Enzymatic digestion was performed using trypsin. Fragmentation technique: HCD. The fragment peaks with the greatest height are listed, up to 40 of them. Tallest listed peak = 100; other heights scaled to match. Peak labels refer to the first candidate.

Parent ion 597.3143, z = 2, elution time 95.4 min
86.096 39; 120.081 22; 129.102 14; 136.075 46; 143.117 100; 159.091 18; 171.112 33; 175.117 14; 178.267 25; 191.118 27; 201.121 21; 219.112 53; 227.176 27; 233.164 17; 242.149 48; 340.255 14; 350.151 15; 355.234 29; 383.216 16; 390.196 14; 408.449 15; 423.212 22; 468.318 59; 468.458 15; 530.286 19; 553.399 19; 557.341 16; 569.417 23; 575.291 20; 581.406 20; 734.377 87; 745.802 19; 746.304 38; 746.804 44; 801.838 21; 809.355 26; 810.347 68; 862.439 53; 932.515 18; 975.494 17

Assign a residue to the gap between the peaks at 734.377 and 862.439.
For a gap of 128.062, the match is glutamine (Q), with residue mass 128.059.

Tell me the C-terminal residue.
Arginine (R).

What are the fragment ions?
175.117 (y1 +R), 383.216 (y3 +AH), 530.286 (y4 +F), 734.377 (y6 +GF), 862.439 (y7 +Q), 219.112 (b2 +FA), 423.212 (y7-NH3²⁺), 191.118 (a2), 86.096 (immonium L/I), 120.081 (immonium F)

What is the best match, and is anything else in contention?
FALQGFFAHR
Posterior probability: 0.99